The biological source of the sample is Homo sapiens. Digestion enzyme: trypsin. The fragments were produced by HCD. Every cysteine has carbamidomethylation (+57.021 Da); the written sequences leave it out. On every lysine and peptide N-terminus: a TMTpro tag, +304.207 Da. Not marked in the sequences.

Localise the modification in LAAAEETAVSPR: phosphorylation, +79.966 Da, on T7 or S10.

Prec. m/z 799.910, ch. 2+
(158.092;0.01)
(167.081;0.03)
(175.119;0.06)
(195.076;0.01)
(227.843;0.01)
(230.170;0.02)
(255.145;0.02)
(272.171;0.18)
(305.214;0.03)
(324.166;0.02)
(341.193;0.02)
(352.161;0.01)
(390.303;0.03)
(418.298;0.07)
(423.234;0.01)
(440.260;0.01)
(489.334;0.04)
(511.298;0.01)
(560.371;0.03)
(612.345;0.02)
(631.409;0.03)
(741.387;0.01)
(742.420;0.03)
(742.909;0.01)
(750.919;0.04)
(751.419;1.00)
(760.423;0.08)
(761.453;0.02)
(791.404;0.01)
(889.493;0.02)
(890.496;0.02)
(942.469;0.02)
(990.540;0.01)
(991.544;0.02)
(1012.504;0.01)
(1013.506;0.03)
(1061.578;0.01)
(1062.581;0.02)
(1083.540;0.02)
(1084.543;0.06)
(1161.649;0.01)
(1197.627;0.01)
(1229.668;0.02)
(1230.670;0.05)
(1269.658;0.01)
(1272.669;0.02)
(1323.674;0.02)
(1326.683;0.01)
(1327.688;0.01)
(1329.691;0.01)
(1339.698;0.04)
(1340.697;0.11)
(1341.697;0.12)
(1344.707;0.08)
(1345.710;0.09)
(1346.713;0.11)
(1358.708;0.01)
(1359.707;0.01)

Checked against b_7 at 990.540 and b_8 at 1061.578: S10 fits, no fit for T7. The modification resides on S10; written in full, LAAAEETAVS[+79.9663]PR.

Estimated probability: 99%
What each peak is:
175.119  y_1
272.171  y_2
418.298  b_1
489.334  b_2
560.371  b_3
631.409  b_4
889.493  b_6
990.540  b_7
1061.578  b_8
158.092  y_1-NH3
255.145  y_2-NH3
341.193  y_3-H3PO4
440.260  y_4-H3PO4
511.298  y_5-H3PO4
612.345  y_6-H3PO4
741.387  y_7-H3PO4
1012.504  y_10-H3PO4
1083.540  y_11-H3PO4
1229.668  b_10-H3PO4
390.303  a_1
750.919  prec-H3PO4++
305.214  intact tag
890.496  b_6 M+1